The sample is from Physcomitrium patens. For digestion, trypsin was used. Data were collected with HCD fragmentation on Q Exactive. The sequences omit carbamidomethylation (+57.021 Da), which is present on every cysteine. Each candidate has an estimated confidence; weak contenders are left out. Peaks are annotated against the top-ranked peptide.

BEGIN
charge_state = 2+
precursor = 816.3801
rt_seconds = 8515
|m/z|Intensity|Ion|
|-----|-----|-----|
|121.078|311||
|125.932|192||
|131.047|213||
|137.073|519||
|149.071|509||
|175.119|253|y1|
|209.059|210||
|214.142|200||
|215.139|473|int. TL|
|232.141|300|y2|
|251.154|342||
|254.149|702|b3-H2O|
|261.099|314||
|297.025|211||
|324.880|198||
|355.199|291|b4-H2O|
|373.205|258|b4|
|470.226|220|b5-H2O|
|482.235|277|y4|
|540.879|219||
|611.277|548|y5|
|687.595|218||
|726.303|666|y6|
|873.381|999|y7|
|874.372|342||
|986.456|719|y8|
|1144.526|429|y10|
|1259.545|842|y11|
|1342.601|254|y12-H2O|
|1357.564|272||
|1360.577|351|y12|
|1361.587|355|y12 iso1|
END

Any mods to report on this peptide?
None.

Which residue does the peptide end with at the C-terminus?
R, arginine.

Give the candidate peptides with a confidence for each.
GTLTDGTLFDESYGR
P(correct): 99%

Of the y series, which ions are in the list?
y1, y2, y4, y5, y6, y7, y8, y10, y11 and y12.